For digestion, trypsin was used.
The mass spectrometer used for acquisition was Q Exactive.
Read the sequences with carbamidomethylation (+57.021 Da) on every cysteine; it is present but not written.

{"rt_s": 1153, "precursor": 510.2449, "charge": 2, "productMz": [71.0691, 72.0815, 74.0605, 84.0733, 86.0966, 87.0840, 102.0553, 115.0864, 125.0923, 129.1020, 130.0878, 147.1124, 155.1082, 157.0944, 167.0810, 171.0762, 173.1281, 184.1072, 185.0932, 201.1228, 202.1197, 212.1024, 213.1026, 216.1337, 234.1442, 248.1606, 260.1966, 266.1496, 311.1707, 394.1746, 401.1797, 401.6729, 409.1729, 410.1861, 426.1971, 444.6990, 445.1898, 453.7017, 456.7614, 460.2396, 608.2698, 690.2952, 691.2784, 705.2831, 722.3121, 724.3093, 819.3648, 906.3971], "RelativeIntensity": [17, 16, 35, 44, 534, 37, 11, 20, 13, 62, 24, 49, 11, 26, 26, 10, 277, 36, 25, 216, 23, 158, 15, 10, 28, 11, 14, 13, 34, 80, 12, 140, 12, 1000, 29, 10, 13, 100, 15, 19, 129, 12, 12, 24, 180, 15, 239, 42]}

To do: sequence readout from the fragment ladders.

Neutral mass 1018.475 Da (precursor m/z 510.2449, 2+).

y series, reading in from the C-terminus, initial value water plus a proton (19.018):
y1 147.1124: +128.0946 = K
y2 234.1442: +87.0318 = S
y3 394.1746: +160.0304 = C(+57.02)
y5 608.2698: +214.0952 = possibly D + V (order not shown)
y6 722.3121: +114.0423 = N
y7 819.3648: +97.0527 = P
y8 906.3971: +87.0323 = S
Step from the final y ion to the whole peptide (MH+): 113.09 = L/I

That gives LSPN(214.0952 Da)CSK; these steps do not settle the rest. Mass does not tell L from I, so L stands for either.

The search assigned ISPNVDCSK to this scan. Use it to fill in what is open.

The gap of 214.0952 is VD, calculated 214.095.
The whole peptide comes to 1018.475 Da, against 1018.475 measured.

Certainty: very strong, 99%
Matched peaks:
mz,ion
72.0815,imm(V)
86.0966,imm(L/I)
129.1020,y1-H2O
130.0878,y1-NH3
147.1124,y1
167.0810,int(SP-H2O)
173.1281,a2
184.1072,int(PN-CO)
185.0932,int(SP)
201.1228,b2
212.1024,int(PN)
216.1337,y2-H2O
234.1442,y2
311.1707,int(PNV)
394.1746,y3
401.1797,y7-H2O(2+)
401.6729,y7-NH3(2+)
410.1861,y7(2+)
426.1971,int(PNVD)
444.6990,y8-H2O(2+)
445.1898,y8-NH3(2+)
453.7017,y8(2+)
608.2698,y5
705.2831,y6-NH3
722.3121,y6
819.3648,y7
906.3971,y8